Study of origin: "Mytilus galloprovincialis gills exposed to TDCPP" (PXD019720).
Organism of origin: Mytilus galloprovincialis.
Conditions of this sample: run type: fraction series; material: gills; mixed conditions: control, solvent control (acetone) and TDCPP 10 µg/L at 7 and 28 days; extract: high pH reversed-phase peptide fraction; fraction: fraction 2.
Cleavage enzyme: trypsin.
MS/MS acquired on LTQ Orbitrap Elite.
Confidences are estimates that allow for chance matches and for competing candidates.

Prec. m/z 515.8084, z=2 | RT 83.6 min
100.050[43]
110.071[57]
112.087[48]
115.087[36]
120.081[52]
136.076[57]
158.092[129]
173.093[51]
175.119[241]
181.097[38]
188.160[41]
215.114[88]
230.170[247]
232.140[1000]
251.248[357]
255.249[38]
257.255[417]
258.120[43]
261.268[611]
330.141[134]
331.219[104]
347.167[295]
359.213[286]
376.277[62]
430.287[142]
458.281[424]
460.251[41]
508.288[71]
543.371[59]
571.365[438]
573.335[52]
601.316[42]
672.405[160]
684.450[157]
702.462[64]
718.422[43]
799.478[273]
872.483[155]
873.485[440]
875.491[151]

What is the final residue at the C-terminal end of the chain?
Arginine (R)

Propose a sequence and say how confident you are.
(tmt)-EVILN(deam)GR - 99%

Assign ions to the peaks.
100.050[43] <?>
110.071[57] <?>
112.087[48] <R-NH3 immonium>
115.087[36] <?>
120.081[52] <?>
136.076[57] <?>
158.092[129] <y1-NH3+>
173.093[51] <?>
175.119[241] <y1+>
181.097[38] <?>
188.160[41] <?>
215.114[88] <y2-NH3+>
230.170[247] <cleaved tag>
232.140[1000] <y2+>
251.248[357] <?>
255.249[38] <?>
257.255[417] <?>
258.120[43] <?>
261.268[611] <?>
330.141[134] <y3-NH3+>
331.219[104] <a1+>
347.167[295] <y3+>
359.213[286] <b1+>
376.277[62] <?>
430.287[142] <a2+>
458.281[424] <b2+>
460.251[41] <y4+>
508.288[71] <?>
543.371[59] <a3+>
571.365[438] <b3+>
573.335[52] <y5+>
601.316[42] <?>
672.405[160] <y6+>
684.450[157] <b4+>
702.462[64] <?>
718.422[43] <?>
799.478[273] <b5+>
872.483[155] <?>
873.485[440] <?>
875.491[151] <?>

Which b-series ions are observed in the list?
b1, b2, b3, b4 and b5.